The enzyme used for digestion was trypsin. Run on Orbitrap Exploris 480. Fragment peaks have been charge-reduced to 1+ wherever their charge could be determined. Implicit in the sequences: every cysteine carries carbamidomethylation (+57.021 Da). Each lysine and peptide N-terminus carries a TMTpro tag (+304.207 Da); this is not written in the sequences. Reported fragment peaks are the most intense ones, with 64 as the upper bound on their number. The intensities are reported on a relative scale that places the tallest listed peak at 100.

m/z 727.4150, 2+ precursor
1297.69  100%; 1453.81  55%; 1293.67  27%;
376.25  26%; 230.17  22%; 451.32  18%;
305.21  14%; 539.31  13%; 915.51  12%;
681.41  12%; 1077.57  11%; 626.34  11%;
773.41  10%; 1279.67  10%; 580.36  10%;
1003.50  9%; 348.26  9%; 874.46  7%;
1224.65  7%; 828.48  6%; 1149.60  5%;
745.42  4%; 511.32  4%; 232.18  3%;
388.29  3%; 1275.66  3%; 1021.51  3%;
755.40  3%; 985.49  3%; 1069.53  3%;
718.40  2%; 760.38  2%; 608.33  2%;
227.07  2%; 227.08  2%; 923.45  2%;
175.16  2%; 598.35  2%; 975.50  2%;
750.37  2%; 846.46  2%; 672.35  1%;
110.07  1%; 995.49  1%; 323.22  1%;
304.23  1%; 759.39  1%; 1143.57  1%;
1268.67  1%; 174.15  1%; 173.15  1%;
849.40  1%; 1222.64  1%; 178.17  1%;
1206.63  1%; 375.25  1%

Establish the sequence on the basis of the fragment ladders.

The precursor ion at m/z 727.4150 carries charge 2+, so its neutral mass is 1452.815 Da.

y ions in order from the C-terminus, measured from water plus a proton (19.018):
y1 451.32: +432.30 = K(+304.21)
y2 580.36: +129.04 = E
y3 681.41: +101.05 = T
y4 828.48: +147.07 = F
y5 915.51: +87.03 = S
Beyond the last y ion, up to the whole peptide (MH+): 538.31 = tentatively A + Y, or F + S, or H + P, after taking off the terminal +304.21, order unknown

b series, read from the N-terminus, beginning at a proton (1.007):
b1 376.25: +375.24 = A with the terminal +304.21
b2 539.31: +163.06 = Y
b3 626.34: +87.03 = S
b4 773.41: +147.07 = F
b5 874.46: +101.05 = T
b6 1003.50: +129.04 = E
Subtract the last b ion from the whole peptide (MH+, less water): 432.31 = K(+304.21)

Result: AYSFTEK, 1452.811 Da (calculated).

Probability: 99%
What each peak is:
  451.32 y1
  580.36 y2
  681.41 y3
  828.48 y4
  915.51 y5
  376.25 b1
  539.31 b2
  626.34 b3
  773.41 b4
  874.46 b5
  1003.50 b6
  608.33 b3-H2O
  755.40 b4-H2O
  985.49 b6-H2O
  348.26 a1
  511.32 a2
  598.35 a3
  745.42 a4
  846.46 a5
  975.50 a6
  718.40 p-H2O²⁺
  1453.81 p
  305.21 tag ion